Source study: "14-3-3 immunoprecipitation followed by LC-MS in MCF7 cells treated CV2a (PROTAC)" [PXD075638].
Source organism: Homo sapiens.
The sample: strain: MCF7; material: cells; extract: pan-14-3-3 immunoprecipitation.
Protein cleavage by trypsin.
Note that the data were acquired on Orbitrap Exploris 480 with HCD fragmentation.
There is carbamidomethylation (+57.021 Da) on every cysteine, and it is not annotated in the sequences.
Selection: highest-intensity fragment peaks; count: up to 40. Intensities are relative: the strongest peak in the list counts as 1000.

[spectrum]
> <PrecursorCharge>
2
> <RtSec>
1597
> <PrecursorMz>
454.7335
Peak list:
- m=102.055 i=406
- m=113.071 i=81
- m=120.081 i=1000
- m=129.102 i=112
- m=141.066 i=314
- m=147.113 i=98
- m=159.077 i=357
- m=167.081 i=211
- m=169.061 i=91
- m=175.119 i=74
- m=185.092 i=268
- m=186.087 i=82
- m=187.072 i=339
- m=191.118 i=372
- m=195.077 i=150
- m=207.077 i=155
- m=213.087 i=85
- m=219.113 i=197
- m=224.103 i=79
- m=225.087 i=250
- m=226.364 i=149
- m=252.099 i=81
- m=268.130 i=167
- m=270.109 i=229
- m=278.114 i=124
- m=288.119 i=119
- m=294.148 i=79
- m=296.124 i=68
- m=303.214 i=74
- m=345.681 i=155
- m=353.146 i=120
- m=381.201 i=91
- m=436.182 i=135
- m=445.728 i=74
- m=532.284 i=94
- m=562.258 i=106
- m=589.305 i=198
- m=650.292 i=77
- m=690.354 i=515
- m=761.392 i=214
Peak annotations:
  147.113 y1
  303.214 y2
  532.284 y4
  589.305 y5
  690.354 y6
  345.681 y6(2+)
  761.392 y7
  381.201 y7(2+)
  219.113 b2
  129.102 y1-H2O
  191.118 a2
  445.728 parent-H2O(2+)
  141.066 int TG-H2O
  159.077 int TG
  120.081 imm F
Best hit: FATGNDRK
Estimated confidence: firm
Mods: none
Elemental formula: C38H61N13O13
Monoisotopic mass: 907.4512 Da
Mass error: +1.4 ppm
Explained intensity: 51%
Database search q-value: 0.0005
Source protein: 14-3-3 protein epsilon (YWHAE, P62258)
Taxon: Homo sapiens